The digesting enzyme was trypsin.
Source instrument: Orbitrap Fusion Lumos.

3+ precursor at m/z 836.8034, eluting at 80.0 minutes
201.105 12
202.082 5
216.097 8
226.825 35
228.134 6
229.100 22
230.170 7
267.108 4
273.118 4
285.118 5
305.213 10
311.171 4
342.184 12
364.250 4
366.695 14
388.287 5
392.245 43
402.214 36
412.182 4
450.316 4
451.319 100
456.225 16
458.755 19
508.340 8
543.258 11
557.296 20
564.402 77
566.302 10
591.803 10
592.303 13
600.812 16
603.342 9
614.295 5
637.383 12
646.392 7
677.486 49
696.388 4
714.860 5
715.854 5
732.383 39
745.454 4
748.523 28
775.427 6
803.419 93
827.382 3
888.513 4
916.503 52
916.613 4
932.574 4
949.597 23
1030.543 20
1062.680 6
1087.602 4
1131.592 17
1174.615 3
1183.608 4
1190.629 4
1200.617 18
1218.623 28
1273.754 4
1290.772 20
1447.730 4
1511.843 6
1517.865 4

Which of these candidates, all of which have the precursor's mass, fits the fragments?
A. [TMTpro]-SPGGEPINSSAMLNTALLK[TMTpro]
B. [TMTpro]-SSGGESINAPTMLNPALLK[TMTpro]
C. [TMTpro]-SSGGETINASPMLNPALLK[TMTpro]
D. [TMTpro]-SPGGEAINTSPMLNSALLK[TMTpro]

[TMTpro]-SPGGEAINTSPMLNSALLK[TMTpro], candidate D.

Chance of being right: 99%
Peak labels: 451.319 y1 | 803.419 b6 | 564.402 y2 | 916.503 b7 | 677.486 y3 | 392.245 b1 | 732.383 b5 | 748.523 y4 | 1218.623 b10 | 949.597 y6 | 229.100 PM internal | 1290.772 y9 | 1030.543 b8 | 1200.617 b10-H2O | 1131.592 b9 | 456.225 PMLN internal | 342.184 PML internal | 637.383 y9-NH3^2 | 201.105 PM-CO internal | 543.258 PMLNS internal | 305.213 intact tag | 603.342 b4 | 216.097 NT internal | 775.427 a6 | 1062.680 y7 | 228.134 IN internal | 202.082 NS internal | 614.295 PMLNSA internal | 412.182 PGGEA internal | 932.574 y6-NH3 | 1190.629 a10 | 273.118 NSA internal | 1273.754 y9-NH3 | 888.513 a7 | 364.250 a1